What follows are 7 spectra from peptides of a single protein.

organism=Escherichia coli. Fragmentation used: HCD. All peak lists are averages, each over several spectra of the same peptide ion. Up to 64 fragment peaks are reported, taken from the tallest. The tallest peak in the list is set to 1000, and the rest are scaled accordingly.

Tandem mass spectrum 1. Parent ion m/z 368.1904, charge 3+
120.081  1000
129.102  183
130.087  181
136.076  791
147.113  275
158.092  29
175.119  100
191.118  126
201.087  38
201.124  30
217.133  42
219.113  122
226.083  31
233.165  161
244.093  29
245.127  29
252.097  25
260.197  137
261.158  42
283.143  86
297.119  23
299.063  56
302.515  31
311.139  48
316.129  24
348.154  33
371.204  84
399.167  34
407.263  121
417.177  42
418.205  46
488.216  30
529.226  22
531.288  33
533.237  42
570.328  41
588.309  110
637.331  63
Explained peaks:
* 147.113 = y1
* 260.197 = y2
* 407.263 = y3
* 570.328 = y4
* 219.113 = b2
* 348.154 = b3
* 533.237 = b5
* 129.102 = y1-H2O
* 130.087 = y1-NH3
* 191.118 = a2
* 201.087 = int AE
* 226.083 = int EN-H2O
* 233.165 = int FI-CO
* 244.093 = int EN
* 261.158 = int FI
* 283.143 = int YF-CO
* 311.139 = int YF
* 120.081 = immonium F
* 136.076 = immonium Y
Putative peptide: FAENAYFIK
P(correct): 99%

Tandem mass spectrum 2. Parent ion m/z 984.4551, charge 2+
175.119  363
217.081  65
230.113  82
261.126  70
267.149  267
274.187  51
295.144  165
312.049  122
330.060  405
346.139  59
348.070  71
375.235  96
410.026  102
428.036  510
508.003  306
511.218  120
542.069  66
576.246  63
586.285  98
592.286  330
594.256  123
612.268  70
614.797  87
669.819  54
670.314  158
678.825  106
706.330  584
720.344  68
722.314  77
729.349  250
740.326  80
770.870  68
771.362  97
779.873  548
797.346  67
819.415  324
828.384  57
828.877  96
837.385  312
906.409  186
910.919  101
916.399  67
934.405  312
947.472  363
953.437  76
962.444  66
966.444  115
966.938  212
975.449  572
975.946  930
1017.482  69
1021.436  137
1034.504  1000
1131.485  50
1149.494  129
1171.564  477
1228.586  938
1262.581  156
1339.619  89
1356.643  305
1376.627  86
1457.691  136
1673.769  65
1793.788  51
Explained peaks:
* 175.119 = y1
* 274.187 = y2
* 375.235 = y3
* 592.286 = y5
* 706.330 = y6
* 819.415 = y7
* 947.472 = y8
* 1034.504 = y9
* 1171.564 = y10
* 586.285 = y10++
* 1228.586 = y11
* 614.797 = y11++
* 1356.643 = y12
* 678.825 = y12++
* 1457.691 = y13
* 729.349 = y13++
* 779.873 = y14++
* 1673.769 = y15
* 837.385 = y15++
* 910.919 = y16++
* 295.144 = b2
* 511.218 = b4
* 612.268 = b5
* 740.326 = b6
* 797.346 = b7
* 934.405 = b8
* 1021.436 = b9
* 1149.494 = b10
* 1262.581 = b11
* 1376.627 = b12
* 1793.788 = b16
* 1017.482 = y9-NH3
* 1339.619 = y12-NH3
* 669.819 = y12-H2O++
* 670.314 = y12-NH3++
* 720.344 = y13-H2O++
* 770.870 = y14-H2O++
* 771.362 = y14-NH3++
* 828.384 = y15-H2O++
* 828.877 = y15-NH3++
* 594.256 = b5-H2O
* 722.314 = b6-H2O
* 916.399 = b8-H2O
* 1131.485 = b10-H2O
* 267.149 = a2
* 906.409 = a8
* 975.449 = precursor-H2O++
* 975.946 = precursor-NH3++
* 217.081 = int DT
* 230.113 = int TQ
Putative peptide: FFDTTQGHSQINGC[Carbamidomethyl]TVR
P(correct): 99%

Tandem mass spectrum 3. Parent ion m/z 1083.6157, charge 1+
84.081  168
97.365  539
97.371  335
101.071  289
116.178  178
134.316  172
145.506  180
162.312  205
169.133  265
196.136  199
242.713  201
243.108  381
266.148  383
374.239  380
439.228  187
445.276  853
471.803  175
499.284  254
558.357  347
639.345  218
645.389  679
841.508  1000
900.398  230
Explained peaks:
* 374.239 = y3
* 445.276 = y4
* 558.357 = y5
* 645.389 = y6
* 841.508 = y8
* 243.108 = b3
* 439.228 = b5
* 639.345 = b7
* 84.081 = immonium K-NH3
* 101.071 = immonium Q
Putative peptide: GGQPVSLANLK
P(correct): 99%

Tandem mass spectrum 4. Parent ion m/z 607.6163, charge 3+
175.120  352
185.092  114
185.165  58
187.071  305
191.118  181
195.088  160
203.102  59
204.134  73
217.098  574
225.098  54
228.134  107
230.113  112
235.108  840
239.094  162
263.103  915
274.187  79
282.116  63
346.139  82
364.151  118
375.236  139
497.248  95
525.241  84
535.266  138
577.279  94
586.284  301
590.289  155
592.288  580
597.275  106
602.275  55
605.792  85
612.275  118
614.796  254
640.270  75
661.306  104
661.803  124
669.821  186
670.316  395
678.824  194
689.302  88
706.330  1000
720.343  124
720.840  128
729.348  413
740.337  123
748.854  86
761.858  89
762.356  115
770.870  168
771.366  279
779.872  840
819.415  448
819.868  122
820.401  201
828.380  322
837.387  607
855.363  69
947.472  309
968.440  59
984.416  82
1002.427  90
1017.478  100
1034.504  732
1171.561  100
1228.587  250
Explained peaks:
* 175.120 = y1
* 274.187 = y2
* 375.236 = y3
* 535.266 = y4
* 592.288 = y5
* 706.330 = y6
* 819.415 = y7
* 947.472 = y8
* 1034.504 = y9
* 1171.561 = y10
* 586.284 = y10++
* 1228.587 = y11
* 614.796 = y11++
* 678.824 = y12++
* 729.348 = y13++
* 779.872 = y14++
* 837.387 = y15++
* 263.103 = b2
* 364.151 = b3
* 1002.427 = b9
* 689.302 = y6-NH3
* 1017.478 = y9-NH3
* 577.279 = y10-H2O++
* 605.792 = y11-H2O++
* 669.821 = y12-H2O++
* 670.316 = y12-NH3++
* 720.343 = y13-H2O++
* 720.840 = y13-NH3++
* 770.870 = y14-H2O++
* 771.366 = y14-NH3++
* 828.380 = y15-H2O++
* 346.139 = b3-H2O
* 984.416 = b9-H2O
* 235.108 = a2
* 185.092 = int TT-H2O
* 195.088 = int GH
* 203.102 = int TT
* 225.098 = int HS
* 228.134 = int IN
* 230.113 = int TQ
* 282.116 = int GHS
Putative peptide: FDTTQGHSQINGC[Carbamidomethyl]TVR
P(correct): 99%

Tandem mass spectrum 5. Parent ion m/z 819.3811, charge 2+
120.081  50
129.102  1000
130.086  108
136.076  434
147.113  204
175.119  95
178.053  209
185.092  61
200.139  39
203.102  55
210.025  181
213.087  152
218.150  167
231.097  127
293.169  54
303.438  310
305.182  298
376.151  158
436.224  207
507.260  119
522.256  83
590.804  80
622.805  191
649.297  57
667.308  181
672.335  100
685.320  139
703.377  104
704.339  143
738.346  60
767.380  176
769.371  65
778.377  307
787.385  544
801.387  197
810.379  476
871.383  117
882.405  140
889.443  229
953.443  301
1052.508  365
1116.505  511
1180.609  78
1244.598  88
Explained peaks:
* 147.113 = y1
* 218.150 = y2
* 305.182 = y3
* 436.224 = y4
* 507.260 = y5
* 767.380 = y7
* 882.405 = y8
* 953.443 = y9
* 1116.505 = y10
* 1244.598 = y11
* 622.805 = y11++
* 704.339 = y12++
* 231.097 = b2
* 522.256 = b4
* 685.320 = b5
* 871.383 = b7
* 129.102 = y1-H2O
* 130.086 = y1-NH3
* 200.139 = y2-H2O
* 703.377 = y7-CH4SO
* 889.443 = y9-CH4SO
* 1052.508 = y10-CH4SO
* 1180.609 = y11-CH4SO
* 590.804 = y11-CH4SO++
* 672.335 = y12-CH4SO++
* 213.087 = b2-H2O
* 376.151 = b3-H2O
* 738.346 = b6-H2O
* 203.102 = a2
* 787.385 = precursor-CH4SO++
* 810.379 = precursor-H2O++
* 136.076 = immonium Y
Putative peptide: ETYKYADM[Oxidation]LAMSAK
P(correct): 98%

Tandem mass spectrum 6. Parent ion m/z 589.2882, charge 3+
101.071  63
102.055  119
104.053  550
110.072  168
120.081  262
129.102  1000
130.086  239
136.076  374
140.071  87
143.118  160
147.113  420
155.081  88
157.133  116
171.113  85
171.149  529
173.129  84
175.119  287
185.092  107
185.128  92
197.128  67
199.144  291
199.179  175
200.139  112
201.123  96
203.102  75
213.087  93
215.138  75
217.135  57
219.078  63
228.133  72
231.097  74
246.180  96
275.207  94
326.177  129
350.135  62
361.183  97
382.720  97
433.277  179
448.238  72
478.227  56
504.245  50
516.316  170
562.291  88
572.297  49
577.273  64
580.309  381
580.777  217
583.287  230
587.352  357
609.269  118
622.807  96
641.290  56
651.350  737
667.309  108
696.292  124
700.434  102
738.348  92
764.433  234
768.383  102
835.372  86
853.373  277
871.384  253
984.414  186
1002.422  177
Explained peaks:
* 147.113 = y1
* 275.207 = y2
* 433.277 = y4
* 580.309 = y5
* 651.350 = y6
* 326.177 = y6++
* 764.433 = y7
* 382.720 = y7++
* 448.238 = y8++
* 622.807 = y11++
* 768.383 = y13++
* 231.097 = b2
* 871.384 = b7
* 1002.422 = b8
* 129.102 = y1-H2O
* 130.086 = y1-NH3
* 516.316 = y5-CH4SO
* 587.352 = y6-CH4SO
* 700.434 = y7-CH4SO
* 213.087 = b2-H2O
* 504.245 = b4-H2O
* 738.348 = b6-H2O
* 853.373 = b7-H2O
* 984.414 = b8-H2O
* 102.055 = a1
* 203.102 = a2
* 583.287 = precursor-H2O+++
* 157.133 = int LA-CO
* 185.128 = int LA
* 200.139 = int AK
* 219.078 = int AM[Oxidation]
* 350.135 = int YAD
* 478.227 = int KYAD
* 104.053 = immonium M
* 136.076 = immonium Y
Putative peptide: ETYKYADMLAM[Oxidation]SAKK
P(correct): 99%

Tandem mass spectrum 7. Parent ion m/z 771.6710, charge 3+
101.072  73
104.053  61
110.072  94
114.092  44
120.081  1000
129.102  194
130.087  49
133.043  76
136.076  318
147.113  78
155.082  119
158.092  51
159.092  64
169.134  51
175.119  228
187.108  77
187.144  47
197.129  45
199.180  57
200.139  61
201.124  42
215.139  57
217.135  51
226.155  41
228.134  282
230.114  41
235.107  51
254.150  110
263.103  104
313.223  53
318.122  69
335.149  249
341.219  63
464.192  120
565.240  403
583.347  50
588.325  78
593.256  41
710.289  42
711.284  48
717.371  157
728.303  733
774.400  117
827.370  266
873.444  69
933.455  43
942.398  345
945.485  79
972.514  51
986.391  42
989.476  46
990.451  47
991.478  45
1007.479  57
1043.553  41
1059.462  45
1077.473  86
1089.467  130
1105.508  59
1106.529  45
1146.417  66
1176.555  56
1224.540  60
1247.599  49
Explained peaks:
* 175.119 = y1
* 335.149 = y2
* 464.192 = y3
* 565.240 = y4
* 728.303 = y5
* 827.370 = y6
* 942.398 = y7
* 1089.467 = y8
* 228.134 = b3
* 341.219 = b4
* 1077.473 = b10
* 1224.540 = b11
* 158.092 = y1-NH3
* 318.122 = y2-NH3
* 710.289 = y5-H2O
* 711.284 = y5-NH3
* 1059.462 = b10-H2O
* 200.139 = a3
* 313.223 = a4
* 235.107 = int SF
* 263.103 = int FD
* 104.053 = immonium M
* 120.081 = immonium F
* 133.043 = immonium C(cam)
* 136.076 = immonium Y
Putative peptide: GGLLC[Carbamidomethyl]MKDDSFFDVYTEC[Carbamidomethyl]R
P(correct): 99%

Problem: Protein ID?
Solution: Tryptophanase (tnaA, P0A853).

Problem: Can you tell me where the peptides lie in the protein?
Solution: FFDTTQGHSQINGCTVR (135-151), FDTTQGHSQINGCTVR (136-151), GGQPVSLANLK (201-211), FAENAYFIK (231-239), ETYKYADMLAMSAK (256-269), ETYKYADMLAMSAKK (256-270), GGLLCMKDDSFFDVYTECR (277-295).

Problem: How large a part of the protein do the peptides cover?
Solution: The coverage comes to 71 of 471 residues, or 15%.